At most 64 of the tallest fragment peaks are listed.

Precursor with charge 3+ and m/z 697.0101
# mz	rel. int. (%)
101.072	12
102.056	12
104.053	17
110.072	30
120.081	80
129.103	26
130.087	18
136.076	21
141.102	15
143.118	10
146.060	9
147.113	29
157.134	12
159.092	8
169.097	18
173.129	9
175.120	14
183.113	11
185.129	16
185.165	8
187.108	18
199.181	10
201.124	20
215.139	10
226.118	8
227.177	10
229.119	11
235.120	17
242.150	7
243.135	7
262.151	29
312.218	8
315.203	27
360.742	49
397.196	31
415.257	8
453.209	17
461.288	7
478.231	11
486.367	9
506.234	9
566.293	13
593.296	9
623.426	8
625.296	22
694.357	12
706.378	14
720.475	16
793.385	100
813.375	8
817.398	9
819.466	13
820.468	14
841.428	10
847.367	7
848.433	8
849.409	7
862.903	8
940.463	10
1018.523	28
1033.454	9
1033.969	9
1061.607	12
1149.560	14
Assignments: y1 at 175.120, y2 at 262.151, y4 at 478.231, y5 at 625.296, y7 at 793.385, y7 2+ at 397.196, y8 at 940.463, b2 at 185.129, b8 at 1018.523, b9 at 1149.560, a2 at 157.134, Imm-Q at 101.072, Imm-E at 102.056, Imm-M at 104.053, Imm-F at 120.081, Imm-Y at 136.076
Candidates:
* LAVQK[+57.0215]YEEMFPAFTDSR (confidence 0.55)
* LAVQKYEE[+57.0215]MFPAFTDSR (confidence 0.05)
* LAVQKYE[+57.0215]EMFPAFTDSR (confidence 0.05)
These differ only in where the modification sits.

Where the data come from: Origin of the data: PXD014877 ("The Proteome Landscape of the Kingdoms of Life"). Recorded for this sample: organism: Gallus gallus; fraction: high-pH fraction 7. Digestion was done with trypsin. Which instrument and fragmentation? Q Exactive and HCD.